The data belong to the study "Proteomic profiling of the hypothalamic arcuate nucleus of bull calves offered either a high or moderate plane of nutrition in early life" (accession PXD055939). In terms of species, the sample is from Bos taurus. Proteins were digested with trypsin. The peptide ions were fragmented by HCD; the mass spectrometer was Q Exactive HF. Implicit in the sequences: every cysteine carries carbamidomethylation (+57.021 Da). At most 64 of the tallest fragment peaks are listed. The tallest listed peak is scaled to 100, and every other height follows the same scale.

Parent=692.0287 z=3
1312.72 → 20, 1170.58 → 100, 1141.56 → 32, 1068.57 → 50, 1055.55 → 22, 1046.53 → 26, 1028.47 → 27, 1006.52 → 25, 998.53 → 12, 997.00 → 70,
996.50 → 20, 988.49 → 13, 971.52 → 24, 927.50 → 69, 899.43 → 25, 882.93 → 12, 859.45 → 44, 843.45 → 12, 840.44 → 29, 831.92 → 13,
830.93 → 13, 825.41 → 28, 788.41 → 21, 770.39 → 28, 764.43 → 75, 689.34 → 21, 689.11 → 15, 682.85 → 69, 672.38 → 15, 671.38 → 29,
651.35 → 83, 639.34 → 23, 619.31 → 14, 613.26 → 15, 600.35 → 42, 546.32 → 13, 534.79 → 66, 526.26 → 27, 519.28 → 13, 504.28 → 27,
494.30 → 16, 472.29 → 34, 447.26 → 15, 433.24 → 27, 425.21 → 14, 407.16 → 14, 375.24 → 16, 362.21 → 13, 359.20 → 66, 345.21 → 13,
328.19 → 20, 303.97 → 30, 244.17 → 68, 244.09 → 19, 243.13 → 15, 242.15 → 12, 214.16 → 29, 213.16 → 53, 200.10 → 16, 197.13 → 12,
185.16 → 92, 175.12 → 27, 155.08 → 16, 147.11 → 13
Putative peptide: FHYLQVAFPGASNADLVPK
Certainty: probable
Next best: n/a
Mods: none | Molecular formula: C98H144N24O26 | Theoretical neutral mass: 2073.0684 Da | Precursor mass error: -2.0 ppm | Bond coverage: 7 of 18 | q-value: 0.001 | Protein: ArfGAP with dual PH domains 1 (ADAP1, A0AAA9TDE4) | Organism: Bos taurus | Measured neutral mass: 2073.064 Da | Order taken from the database: F1-Q5, G10-V17
Annotated peaks:
- 147.11: y1
- 244.17: y2
- 971.52: y10
- 1068.57: y11
- 534.79: y11^2+
- 689.34: b5
- 788.41: b6
- 859.45: b7
- 1006.52: b8
Probable second peptide in the scan: VLDQYIFELSR (2+), giving y1 175.12, b2 213.16, b3 328.19, y3 375.24, y4 504.28, b5 619.31, y5 651.35, y6 764.43, y7 927.50, y8 1055.55, y9 1170.58